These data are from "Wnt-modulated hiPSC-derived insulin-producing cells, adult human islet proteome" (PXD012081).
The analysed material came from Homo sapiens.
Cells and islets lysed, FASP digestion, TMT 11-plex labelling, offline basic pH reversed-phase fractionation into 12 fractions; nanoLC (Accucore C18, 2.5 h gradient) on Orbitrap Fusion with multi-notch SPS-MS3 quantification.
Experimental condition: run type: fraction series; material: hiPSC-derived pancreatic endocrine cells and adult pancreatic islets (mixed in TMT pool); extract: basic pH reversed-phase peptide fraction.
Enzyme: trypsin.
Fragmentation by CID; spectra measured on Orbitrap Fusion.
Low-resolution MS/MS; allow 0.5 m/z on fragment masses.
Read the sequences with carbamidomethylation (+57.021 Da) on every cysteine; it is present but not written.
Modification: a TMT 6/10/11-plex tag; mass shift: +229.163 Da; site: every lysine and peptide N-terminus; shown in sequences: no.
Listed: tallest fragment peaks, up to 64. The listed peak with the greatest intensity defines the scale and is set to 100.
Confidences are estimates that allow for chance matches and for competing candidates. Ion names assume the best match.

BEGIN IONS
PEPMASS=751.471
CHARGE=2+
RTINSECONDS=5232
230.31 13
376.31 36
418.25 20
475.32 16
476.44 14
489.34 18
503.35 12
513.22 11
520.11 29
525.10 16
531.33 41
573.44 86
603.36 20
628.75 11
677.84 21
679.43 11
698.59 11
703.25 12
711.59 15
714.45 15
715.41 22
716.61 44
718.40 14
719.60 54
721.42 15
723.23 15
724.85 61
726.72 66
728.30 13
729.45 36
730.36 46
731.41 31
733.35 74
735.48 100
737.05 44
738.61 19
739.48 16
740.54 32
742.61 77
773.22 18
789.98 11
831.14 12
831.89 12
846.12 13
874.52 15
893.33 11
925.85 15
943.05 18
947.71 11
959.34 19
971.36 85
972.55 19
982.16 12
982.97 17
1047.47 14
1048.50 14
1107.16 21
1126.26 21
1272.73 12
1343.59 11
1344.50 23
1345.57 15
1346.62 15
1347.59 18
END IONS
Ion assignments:
ion	m/z
y1 +K	376.31
y2 +V	475.32
y3 +Q	603.36
y4 +I	716.61
y6 +TG	874.52
b2 +ST	418.25
b3 +L	531.33
b5 +PT	729.45
a3	503.35
p-H2O++	742.61
Suggested sequence: STLPTGIQVK, probability 0.99
PTMs: only the fixed ones
Formula: C62[13C]8H122N14[15N]2O19
Monoisotopic mass: 1500.9281 Da
Intensity explained: 19%
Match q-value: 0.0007
From protein: Protocadherin Fat 1 (FAT1, Q14517)
Protein's organism: Homo sapiens
Observed mass: 1500.927 Da